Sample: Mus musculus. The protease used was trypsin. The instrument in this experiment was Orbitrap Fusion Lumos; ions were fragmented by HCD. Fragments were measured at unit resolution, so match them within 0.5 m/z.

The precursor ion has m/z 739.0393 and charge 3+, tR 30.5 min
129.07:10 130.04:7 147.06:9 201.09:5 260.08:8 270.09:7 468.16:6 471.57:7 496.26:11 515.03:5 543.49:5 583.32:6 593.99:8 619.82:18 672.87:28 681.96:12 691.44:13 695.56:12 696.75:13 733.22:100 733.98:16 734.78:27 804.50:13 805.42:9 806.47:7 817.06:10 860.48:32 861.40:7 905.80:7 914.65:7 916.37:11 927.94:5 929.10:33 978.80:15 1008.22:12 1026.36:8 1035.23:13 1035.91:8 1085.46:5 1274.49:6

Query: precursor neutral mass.
2214.096 Da, which is the difference m/z − 1.00728 multiplied by 3.

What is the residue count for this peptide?
The peptide is 21 residues long.

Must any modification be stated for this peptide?
No, none.

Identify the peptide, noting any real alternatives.
LSSAHSMSDLTGSHLSSEKLK
Confidence: 99%

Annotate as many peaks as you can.
y1-18	129.07
y1	147.06
b2	201.09
y2 or a3	260.08
b3-18	270.09
a5	468.16
b5	496.26
y10(2+)	543.49
b6	583.32
y11(2+)	593.99
y17(3+)	619.82
y6	691.44
precursor-18(3+)	733.22
y7	804.50
y7 13C	805.42
y15(2+)	817.06
y16(2+)	860.48
b18(2+)	914.65
b9	916.37
y17(2+)	929.10
b19(2+)	978.80
y19(2+)	1008.22
b20(2+)	1035.23
y10	1085.46
b13	1274.49

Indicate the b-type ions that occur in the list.
b2, b5, b6, b9, b13, b18, b19 and b20.